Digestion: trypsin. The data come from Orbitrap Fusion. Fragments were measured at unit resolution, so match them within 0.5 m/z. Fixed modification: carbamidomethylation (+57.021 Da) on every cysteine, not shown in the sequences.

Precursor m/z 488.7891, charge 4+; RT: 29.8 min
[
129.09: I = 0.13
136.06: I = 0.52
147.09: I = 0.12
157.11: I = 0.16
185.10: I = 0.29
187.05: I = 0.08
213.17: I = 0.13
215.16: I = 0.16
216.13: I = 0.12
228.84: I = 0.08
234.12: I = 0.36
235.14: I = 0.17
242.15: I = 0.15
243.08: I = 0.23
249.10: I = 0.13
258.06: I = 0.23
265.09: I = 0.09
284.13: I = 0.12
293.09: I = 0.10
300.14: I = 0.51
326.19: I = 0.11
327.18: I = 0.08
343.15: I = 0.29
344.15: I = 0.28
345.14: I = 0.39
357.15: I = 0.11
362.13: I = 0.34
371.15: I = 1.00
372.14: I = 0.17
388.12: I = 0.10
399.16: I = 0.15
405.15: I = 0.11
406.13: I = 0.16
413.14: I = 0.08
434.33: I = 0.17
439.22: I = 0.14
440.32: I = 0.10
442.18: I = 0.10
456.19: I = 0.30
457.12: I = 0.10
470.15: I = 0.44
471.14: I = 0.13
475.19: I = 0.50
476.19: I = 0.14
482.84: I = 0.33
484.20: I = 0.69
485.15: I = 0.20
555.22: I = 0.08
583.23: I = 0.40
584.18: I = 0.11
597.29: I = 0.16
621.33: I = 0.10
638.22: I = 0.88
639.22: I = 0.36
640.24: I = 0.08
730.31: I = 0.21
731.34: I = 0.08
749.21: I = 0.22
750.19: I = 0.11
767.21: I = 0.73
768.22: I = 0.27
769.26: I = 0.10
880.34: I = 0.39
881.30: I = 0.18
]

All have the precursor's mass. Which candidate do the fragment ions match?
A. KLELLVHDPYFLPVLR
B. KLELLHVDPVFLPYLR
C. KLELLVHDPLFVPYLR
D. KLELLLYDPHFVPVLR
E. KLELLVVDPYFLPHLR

Choice D (KLELLLYDPHFVPVLR). Tally of matched b and y ions: 7 for A, 8 for B, 7 for C, 11 for D and 8 for E.

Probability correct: 0.99
Annotation: 583.23 is y5 | 730.31 is y6 | 434.33 is y7 2+ | 482.84 is y8 2+ | 242.15 is b2 | 371.15 is b3 | 597.29 is b5 | 555.22 is b14 3+ | 343.15 is a3 | 456.19 is a4 | 484.20 is y4 or b4 | 136.06 is Imm-Y | 372.14 is b3 isotope | 584.18 is y5 isotope | 731.34 is y6 isotope